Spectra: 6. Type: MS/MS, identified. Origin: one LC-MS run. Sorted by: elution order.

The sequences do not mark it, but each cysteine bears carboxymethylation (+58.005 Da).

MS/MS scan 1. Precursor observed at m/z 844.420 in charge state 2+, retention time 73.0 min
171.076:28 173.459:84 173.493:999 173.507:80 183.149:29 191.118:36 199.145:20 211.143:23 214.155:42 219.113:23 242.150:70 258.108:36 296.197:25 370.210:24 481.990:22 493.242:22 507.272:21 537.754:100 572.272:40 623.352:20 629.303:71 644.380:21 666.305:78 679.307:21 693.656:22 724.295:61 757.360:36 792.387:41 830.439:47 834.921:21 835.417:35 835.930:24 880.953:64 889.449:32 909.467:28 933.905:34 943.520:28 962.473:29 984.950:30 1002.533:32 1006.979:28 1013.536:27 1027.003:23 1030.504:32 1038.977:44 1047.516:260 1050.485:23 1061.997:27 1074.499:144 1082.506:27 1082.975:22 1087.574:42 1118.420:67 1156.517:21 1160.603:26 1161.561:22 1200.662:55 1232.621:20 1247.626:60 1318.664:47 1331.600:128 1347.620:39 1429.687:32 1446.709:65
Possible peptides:
- QIVDCQLADVNNIGK | 90%
Matched intensity: 7%
Observed mass: 1686.825 Da
Order not fixed by the main ion series: Q1-I2, D4-Q6, A8-D9, V10-K15
Fragment matches: 242.150 is b2 | 830.439 is y8 | 214.155 is a2 | 1347.620 is y12 | 835.417 is prec-18(2+) | 943.520 is y9 | 644.380 is y6
Looks chimeric with: LQQASLPLLSNTNCK (2+, m/z 844.44): 370.210 is b3 | 724.295 is y6 | 1047.516 is y9 | 1160.603 is y10 | 1247.626 is y11 | 1318.664 is y12

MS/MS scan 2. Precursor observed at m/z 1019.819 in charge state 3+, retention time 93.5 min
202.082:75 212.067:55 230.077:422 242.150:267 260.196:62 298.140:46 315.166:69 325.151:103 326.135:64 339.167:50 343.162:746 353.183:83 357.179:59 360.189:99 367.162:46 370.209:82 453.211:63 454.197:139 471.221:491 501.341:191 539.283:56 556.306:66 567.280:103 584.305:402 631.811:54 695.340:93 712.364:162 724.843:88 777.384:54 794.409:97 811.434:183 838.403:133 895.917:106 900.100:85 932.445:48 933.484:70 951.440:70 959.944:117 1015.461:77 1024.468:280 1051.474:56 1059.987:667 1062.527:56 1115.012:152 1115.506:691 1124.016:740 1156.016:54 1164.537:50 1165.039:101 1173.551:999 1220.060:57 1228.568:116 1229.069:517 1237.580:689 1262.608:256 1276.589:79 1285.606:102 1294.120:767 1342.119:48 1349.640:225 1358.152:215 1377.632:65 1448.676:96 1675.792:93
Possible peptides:
- NDLQLQVQAEQDNLADAEERCDQLIK | 99%
Matched intensity: 94%
Observed mass: 3056.435 Da
Order not fixed by the main ion series: N1-D2, N13-L14, A17-E18, C21-D22, Q23-L24, I25-K26
Fragment matches: 1173.551 is y20(2+) | 1294.120 is y22(2+) | 343.162 is b3 | 1124.016 is y19(2+) | 1115.506 is y19-17(2+) | 1237.580 is y21(2+) | 1059.987 is y18(2+) | 1229.069 is y21-17(2+) | 471.221 is b4 | 230.077 is b2 | 584.305 is b5 | 1024.468 is y17(2+) | 242.150 is LQ internal | 1262.608 is y10 | 1349.640 is y23-17(2+) | 1358.152 is y23(2+) | 501.341 is y4 | 811.434 is b7 | 712.364 is b6 | 1115.012 is y19-18(2+) | 454.197 is b4-17 | 838.403 is y14(2+) | 959.944 is y16(2+) | 1228.568 is y21-18(2+) | 895.917 is y15(2+) | 325.151 is b3-18 | 567.280 is b5-17 | 1285.606 is y22-17(2+) | 1165.039 is y20-17(2+) | 794.409 is b7-17 | 1448.676 is y12 | 1675.792 is y14 | 695.340 is b6-17 | 724.843 is y12(2+) | 370.209 is QLQ internal | 1015.461 is y17-18(2+) | 202.082 is a2 | 933.484 is y7 | 951.440 is y16-17(2+) | 315.166 is a3 | 556.306 is a5 | 1377.632 is y11 | 326.135 is b3-17 | 453.211 is b4-18 | 260.196 is y2 | 357.179 is DLQ internal | 1051.474 is y18-17(2+) | 1062.527 is y8 | 212.067 is b2-18 | 777.384 is y6 | 631.811 is y10(2+) | 1164.537 is y20-18(2+)

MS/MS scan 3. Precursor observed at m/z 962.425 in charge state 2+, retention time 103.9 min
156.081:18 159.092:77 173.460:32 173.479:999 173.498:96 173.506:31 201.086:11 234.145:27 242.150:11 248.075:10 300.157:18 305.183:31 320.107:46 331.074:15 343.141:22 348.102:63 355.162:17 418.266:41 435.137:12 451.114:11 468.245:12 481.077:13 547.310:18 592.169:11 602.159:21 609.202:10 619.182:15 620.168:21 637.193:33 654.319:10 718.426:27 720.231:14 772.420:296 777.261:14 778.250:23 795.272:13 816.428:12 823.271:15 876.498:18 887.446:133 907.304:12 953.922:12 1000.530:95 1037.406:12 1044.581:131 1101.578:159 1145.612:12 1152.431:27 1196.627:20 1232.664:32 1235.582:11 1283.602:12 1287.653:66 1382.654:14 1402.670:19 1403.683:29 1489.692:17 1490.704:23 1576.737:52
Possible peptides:
- WCSSDWTLDPQELASK | 99%
Matched intensity: 41%
Observed mass: 1922.835 Da
Order not fixed by the main ion series: W1-C2, S4-D5, P10-Q11, S15-K16
Fragment matches: 772.420 is y7 | 1101.578 is y10 | 887.446 is y8 | 1000.530 is y9 | 159.092 is imm W | 1287.653 is y11 | 348.102 is b2 | 1576.737 is y14 | 320.107 is a2 | 418.266 is y4 | 637.193 is b5 | 305.183 is y3 | 1152.431 is b9 | 234.145 is y2 | 547.310 is y5 | 355.162 is PQE internal | 619.182 is b5-18 | 823.271 is b6 | 795.272 is a6 | 435.137 is b3 | 1037.406 is b8 | 468.245 is PQEL internal | 451.114 is CSSD internal
Looks chimeric with: AEVVDQQDNTLSLQLSTPASAPIGLYR (3+, m/z 962.83): 201.086 is b2 | 300.157 is b3 | 718.426 is y6 | 876.498 is y8 | 1044.581 is y10 | 1232.664 is y12

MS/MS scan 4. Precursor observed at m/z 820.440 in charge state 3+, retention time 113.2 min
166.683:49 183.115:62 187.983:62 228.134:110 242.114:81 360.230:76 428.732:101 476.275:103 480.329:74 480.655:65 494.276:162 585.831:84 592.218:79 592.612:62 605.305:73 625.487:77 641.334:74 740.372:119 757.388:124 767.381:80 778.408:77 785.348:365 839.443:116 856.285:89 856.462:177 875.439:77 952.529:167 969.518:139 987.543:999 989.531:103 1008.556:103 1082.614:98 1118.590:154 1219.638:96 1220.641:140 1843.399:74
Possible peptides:
- LNSNTQVVLLSATMPSDVLEVTK | 90%
Matched intensity: 58%
Observed mass: 2458.298 Da
Order not fixed by the main ion series: L1-N2, S3-V7, S11-A12, P15-L19, E20-K23
Fragment matches: 987.543 is y9 | 856.462 is b8 | 952.529 is b9-17 | 494.276 is y9(2+) | 1118.590 is y10 | 1220.641 is y11 iso1 | 969.518 is y9-18 | 757.388 is b7 | 740.372 is b7-17 | 839.443 is b8-17 | 228.134 is b2 | 476.275 is y4 | 1082.614 is b10 | 1219.638 is y11

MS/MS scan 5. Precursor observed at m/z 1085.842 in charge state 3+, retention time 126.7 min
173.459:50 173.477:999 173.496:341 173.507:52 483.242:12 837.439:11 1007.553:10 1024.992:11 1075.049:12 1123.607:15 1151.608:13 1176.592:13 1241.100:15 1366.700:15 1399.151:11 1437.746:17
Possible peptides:
- EADGSDSLEGFVLCHSIAGGTGSGLGSYLLER | 90%
Matched intensity: 7%
Observed mass: 3254.504 Da
Order not fixed by the main ion series: E1-L8, G10-V12, L13-I17, G19-T21, G22-S23, G24-L25, G26-R32
Fragment matches: 1437.746 is y15 | 1241.100 is y24(2+) | 1366.700 is y14 | 1151.608 is y11 | 1176.592 is y23(2+) | 1024.992 is y20(2+) | 837.439 is y7 | 1007.553 is y9

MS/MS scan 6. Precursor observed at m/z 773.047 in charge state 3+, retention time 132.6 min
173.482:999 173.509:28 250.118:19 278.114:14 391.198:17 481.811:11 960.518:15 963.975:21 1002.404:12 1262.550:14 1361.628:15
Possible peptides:
- NYLPAINGIVFLVDCADHER | 90%
Matched intensity: 10%
Observed mass: 2316.119 Da
Order not fixed by the main ion series: N1-Y2, P4-I9, F11-L12, V13-R20
Fragment matches: 963.975 is y17(2+) | 250.118 is a2 | 391.198 is b3 | 1361.628 is y11 | 1262.550 is y10 | 278.114 is b2 | 1002.404 is y8

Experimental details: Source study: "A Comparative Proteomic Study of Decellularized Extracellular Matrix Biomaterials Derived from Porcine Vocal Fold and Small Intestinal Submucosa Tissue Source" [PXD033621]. In terms of species, the sample is from Sus scrofa. Sample conditions: material: vocal fold; treatment: decellularized. Protein digestion was performed with trypsin. The measurements were made on Orbitrap Fusion.